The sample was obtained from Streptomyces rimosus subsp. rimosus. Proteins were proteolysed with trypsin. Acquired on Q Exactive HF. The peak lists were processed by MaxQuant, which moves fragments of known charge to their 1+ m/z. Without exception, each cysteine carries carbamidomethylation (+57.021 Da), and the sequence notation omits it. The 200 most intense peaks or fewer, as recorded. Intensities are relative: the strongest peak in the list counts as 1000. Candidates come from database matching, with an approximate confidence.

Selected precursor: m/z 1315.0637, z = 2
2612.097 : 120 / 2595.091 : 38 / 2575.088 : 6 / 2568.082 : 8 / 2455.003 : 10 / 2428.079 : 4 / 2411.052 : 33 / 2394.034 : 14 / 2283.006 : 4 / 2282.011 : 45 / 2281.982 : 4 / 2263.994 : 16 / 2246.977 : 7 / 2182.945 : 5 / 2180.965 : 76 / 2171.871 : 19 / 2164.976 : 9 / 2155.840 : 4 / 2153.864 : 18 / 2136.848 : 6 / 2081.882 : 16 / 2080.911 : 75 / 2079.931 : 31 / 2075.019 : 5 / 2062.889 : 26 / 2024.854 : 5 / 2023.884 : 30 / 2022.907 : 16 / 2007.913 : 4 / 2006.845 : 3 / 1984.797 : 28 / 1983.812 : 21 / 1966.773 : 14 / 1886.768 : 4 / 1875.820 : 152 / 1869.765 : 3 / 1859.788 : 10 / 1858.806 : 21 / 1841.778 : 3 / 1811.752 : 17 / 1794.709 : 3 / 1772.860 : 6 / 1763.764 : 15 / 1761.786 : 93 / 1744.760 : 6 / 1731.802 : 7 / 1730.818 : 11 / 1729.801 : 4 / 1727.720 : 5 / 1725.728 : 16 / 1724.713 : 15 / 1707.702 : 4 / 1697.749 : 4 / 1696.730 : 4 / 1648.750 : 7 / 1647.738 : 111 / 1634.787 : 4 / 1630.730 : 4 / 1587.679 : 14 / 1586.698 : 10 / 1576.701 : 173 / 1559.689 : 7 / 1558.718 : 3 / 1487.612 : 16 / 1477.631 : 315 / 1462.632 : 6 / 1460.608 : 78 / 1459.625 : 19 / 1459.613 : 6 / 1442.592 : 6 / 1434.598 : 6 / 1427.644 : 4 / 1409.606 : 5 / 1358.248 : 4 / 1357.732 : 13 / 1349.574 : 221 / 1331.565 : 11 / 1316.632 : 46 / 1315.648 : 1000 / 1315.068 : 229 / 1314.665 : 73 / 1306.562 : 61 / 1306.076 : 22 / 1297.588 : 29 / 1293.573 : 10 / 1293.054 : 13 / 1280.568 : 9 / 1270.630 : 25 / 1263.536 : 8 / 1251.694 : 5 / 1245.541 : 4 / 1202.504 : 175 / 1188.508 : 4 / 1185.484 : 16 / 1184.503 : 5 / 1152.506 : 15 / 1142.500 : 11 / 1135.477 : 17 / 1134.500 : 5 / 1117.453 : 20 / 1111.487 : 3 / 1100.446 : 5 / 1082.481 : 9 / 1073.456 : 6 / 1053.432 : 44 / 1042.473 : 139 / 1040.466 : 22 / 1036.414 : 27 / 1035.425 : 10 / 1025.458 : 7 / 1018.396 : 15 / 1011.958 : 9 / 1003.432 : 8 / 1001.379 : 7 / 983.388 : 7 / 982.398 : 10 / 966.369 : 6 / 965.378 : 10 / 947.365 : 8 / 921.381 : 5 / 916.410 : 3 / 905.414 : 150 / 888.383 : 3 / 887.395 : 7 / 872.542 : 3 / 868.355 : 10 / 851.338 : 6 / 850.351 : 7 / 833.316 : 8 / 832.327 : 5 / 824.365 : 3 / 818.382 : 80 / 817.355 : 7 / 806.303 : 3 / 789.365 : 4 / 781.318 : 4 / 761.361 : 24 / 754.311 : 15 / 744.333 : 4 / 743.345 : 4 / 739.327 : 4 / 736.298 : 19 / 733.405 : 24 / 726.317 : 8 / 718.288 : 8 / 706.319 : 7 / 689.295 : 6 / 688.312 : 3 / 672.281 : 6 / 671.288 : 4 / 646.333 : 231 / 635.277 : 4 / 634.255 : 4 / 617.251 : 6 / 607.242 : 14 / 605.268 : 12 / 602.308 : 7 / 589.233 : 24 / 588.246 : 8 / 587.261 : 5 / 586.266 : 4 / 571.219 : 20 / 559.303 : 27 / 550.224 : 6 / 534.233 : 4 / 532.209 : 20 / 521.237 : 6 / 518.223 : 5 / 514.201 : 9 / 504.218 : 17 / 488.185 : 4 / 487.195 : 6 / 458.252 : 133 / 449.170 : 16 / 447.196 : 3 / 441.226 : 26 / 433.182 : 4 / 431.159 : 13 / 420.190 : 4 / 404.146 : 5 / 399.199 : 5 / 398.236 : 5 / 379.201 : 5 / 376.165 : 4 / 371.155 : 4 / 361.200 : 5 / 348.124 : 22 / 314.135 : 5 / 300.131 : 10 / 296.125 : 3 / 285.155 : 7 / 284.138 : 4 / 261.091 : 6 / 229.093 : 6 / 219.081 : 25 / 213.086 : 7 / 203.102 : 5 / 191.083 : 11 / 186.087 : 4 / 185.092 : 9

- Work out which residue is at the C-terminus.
  The residue is arginine (R).

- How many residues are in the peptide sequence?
  23 residues long.

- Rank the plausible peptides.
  {"SMETTGFNNAVQFCHSGDSTPWR": "firm, 99%"}

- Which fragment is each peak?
  361.200 (y2) | 458.252 (y3) | 559.303 (y4) | 646.333 (y5) | 761.361 (y6) | 818.382 (y7) | 905.414 (y8) | 1042.473 (y9) | 1202.504 (y10) | 1349.574 (y11) | 1477.631 (y12) | 739.327 (y12^2) | 1576.701 (y13) | 1647.738 (y14) | 824.365 (y14^2) | 1761.786 (y15) | 1875.820 (y16) | 2022.907 (y17) | 1011.958 (y17^2) | 2079.931 (y18) | 1040.466 (y18^2) | 2180.965 (y19) | 2282.011 (y20) | 2411.052 (y21) | 219.081 (b2) | 348.124 (b3) | 449.170 (b4) | 550.224 (b5) | 607.242 (b6) | 754.311 (b7) | 868.355 (b8) | 982.398 (b9) | 1053.432 (b10) | 1152.506 (b11) | 1280.568 (b12) | 1427.644 (b13) | 1724.713 (b15) | 1811.752 (b16) | 1983.812 (b18) | 2171.871 (b20) | 2455.003 (b22) | 441.226 (y3-NH3) | 743.345 (y6-H2O) | 744.333 (y6-NH3) | 887.395 (y8-H2O) | 888.383 (y8-NH3) | 1184.503 (y10-H2O) | 1185.484 (y10-NH3) | 1331.565 (y11-H2O) | 1459.625 (y12-H2O) | 1460.608 (y12-NH3) | 1559.689 (y13-NH3) | 1744.760 (y15-NH3) | 1858.806 (y16-NH3) | 1003.432 (y17-NH3^2) | 2062.889 (y18-NH3) | 1082.481 (y19-NH3^2) | 2263.994 (y20-H2O) | 2394.034 (y21-NH3) | 431.159 (b4-H2O) | 532.209 (b5-H2O) | 589.233 (b6-H2O) | 736.298 (b7-H2O) | 850.351 (b8-H2O) | 965.378 (b9-NH3) | 1035.425 (b10-H2O) | 1036.414 (b10-NH3) | 1134.500 (b11-H2O) | 1135.477 (b11-NH3) | 1263.536 (b12-NH3) | 1409.606 (b13-H2O) | 1707.702 (b15-NH3) | 1966.773 (b18-NH3) | 2153.864 (b20-H2O) | 191.083 (a2) | 726.317 (a7) | 1696.730 (a15) | 1306.562 (precursor-NH3^2) | 1315.068 (precursor^2) | 185.092 (internal-TT-H2O) | 186.087 (internal-NA) | 203.102 (internal-TT) | 229.093 (internal-NN) | 261.091 (internal-ME) | 284.138 (internal-PW) | 285.155 (internal-NAV) | 300.131 (internal-NNA) | 376.165 (internal-FNN) | 399.199 (internal-NNAV) | 420.190 (internal-TGFN) | 433.182 (internal-GFNN) | 1648.750 (y14 13C) | 1725.728 (b15 13C) | 2283.006 (y20 13C)

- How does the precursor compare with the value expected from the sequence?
  The m/z should be 1315.0634 in theory, so the error is +0.3 ppm.

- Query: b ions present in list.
  b2, b3, b4, b5, b6, b7, b8, b9, b10, b11, b12, b13, b15, b16, b18, b20 and b22.